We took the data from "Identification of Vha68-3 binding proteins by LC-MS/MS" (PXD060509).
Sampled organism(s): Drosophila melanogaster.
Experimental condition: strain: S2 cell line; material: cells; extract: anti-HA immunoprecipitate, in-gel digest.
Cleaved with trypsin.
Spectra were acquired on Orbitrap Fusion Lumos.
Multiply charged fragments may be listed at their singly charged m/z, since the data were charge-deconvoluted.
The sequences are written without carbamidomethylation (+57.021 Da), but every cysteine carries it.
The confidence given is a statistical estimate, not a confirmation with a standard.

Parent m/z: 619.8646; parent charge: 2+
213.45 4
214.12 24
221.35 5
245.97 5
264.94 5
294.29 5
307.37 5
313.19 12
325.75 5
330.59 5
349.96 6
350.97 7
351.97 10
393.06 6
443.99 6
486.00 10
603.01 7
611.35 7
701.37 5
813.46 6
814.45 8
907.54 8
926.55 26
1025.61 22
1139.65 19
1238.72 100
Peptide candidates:
  VNVLIRPDGQK, very high
PTMs: none | Calculated mass: 1237.7143 Da | Share of listed intensity explained: 68% | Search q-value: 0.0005 | Protein match: IP17216p (RpL23a, A1A6X4) | Organism: Drosophila melanogaster | Observed mass: 1237.715 Da
Ion assignments:
213.45 4 unassigned
214.12 24 b2
221.35 5 unassigned
245.97 5 unassigned
264.94 5 unassigned
294.29 5 unassigned
307.37 5 unassigned
313.19 12 b3
325.75 5 unassigned
330.59 5 unassigned
349.96 6 unassigned
350.97 7 unassigned
351.97 10 unassigned
393.06 6 unassigned
443.99 6 unassigned
486.00 10 unassigned
603.01 7 unassigned
611.35 7 p-NH3(2+)
701.37 5 unassigned
813.46 6 y7
814.45 8 unassigned
907.54 8 b8
926.55 26 y8
1025.61 22 y9
1139.65 19 y10
1238.72 100 p